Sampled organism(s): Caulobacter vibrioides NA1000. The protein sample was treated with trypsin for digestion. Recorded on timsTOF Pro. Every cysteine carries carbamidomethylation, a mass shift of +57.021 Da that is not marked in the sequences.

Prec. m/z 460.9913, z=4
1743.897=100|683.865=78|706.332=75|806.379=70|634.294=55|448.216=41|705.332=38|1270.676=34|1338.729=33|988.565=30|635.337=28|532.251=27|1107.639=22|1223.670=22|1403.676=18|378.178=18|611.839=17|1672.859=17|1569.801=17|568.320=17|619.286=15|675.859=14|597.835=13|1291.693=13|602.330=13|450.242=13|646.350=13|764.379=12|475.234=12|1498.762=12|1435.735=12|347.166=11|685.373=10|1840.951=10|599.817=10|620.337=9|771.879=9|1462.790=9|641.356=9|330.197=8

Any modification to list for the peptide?
Negative.

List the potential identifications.
#1 PAIRPARPEFSSGPCAK - 0.99

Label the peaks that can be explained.
330.197 = b9^3+ | 378.178 = y3 | 475.234 = y4 | 532.251 = y5 | 568.320 = b10^2+ | 611.839 = b11^2+ | 619.286 = y6 | 646.350 = b12-H2O^2+ | 683.865 = b13^2+ | 771.879 = y14-NH3^2+ | 988.565 = b9 | 1291.693 = b12-H2O | 1403.676 = y13 | 1672.859 = y15 | 1743.897 = y16 | 1840.951 = prec

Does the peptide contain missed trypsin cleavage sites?
It has none.

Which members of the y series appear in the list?
y3, y4, y5, y6, y13, y15 and y16.

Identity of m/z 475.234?
The peak at m/z 475.234 belongs to y4, i.e. the last 4 residues (PCAK), charge 1+.

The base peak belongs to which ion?
The ion observed at m/z 1743.897 is y16. It represents the last 16 residues (AIRPARPEFSSGPCAK), charge 1+.